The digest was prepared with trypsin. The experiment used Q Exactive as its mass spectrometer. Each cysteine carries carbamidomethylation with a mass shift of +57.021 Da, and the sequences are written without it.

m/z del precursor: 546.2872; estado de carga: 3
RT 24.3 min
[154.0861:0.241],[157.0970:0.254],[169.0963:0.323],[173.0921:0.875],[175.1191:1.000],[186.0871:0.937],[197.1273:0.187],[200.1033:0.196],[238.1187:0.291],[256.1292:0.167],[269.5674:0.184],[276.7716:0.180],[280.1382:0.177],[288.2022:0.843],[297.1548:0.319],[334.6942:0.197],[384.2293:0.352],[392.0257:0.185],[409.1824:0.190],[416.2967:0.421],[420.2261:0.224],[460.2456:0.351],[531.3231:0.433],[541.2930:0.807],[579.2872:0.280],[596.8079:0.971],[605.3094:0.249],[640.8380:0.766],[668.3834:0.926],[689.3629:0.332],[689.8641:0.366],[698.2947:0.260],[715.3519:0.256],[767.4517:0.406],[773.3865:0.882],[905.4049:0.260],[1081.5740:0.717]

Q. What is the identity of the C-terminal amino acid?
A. Arginine, symbol R.

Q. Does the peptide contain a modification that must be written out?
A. None.

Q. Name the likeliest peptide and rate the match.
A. TASPAQAQDVHDKLR, 99%

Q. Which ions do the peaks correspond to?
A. 169.0963: internal-PA, 173.0921: b2, 175.1191: y1, 200.1033: internal-AQ, 238.1187: internal-ASP-H2O, 256.1292: internal-ASP, 288.2022: y2, 297.1548: internal-PAQ, 334.6942: y5²⁺, 384.2293: y6²⁺, 416.2967: y3, 531.3231: y4, 541.2930: y9²⁺, 596.8079: y10-NH3²⁺, 640.8380: y11²⁺, 668.3834: y5, 689.3629: y12²⁺, 689.8641: y12²⁺ 13C, 767.4517: y6, 1081.5740: y9

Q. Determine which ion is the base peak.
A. The signal at m/z 175.1191 corresponds to y1, namely the last residue (R), charge 1+.

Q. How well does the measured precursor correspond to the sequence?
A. The calculated m/z is 546.2849, so the error is +4.2 ppm.